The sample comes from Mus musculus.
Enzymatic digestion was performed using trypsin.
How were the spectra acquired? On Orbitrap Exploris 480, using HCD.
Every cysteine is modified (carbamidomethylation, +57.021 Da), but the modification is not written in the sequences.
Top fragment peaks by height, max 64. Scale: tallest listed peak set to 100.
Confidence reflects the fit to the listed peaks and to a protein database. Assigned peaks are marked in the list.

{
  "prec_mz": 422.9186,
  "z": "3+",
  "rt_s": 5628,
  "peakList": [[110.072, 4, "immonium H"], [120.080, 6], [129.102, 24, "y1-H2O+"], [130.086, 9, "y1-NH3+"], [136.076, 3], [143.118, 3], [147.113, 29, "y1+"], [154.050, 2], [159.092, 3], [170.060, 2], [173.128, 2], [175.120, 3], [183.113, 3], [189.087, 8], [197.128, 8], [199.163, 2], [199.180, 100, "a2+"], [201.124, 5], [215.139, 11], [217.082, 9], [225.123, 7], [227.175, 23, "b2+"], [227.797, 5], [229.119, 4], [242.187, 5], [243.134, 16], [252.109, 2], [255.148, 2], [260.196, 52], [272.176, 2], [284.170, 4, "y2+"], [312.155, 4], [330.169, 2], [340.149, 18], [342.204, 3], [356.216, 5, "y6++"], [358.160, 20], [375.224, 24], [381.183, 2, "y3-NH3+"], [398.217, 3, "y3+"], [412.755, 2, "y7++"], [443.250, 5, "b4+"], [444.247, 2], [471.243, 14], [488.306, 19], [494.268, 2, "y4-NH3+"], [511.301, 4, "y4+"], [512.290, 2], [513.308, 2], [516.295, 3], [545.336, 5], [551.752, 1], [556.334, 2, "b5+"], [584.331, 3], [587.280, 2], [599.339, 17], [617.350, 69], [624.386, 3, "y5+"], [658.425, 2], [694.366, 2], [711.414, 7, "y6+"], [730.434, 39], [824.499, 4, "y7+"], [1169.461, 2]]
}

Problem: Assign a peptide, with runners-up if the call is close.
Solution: LISELSLLNHK - confident
Likely interfering peptide: LLEIDLK [z=2] - 260.196 is y2+, 375.224 is y3+, 488.306 is y4+, 584.331 is b5+, 617.350 is y5+, 730.434 is y6+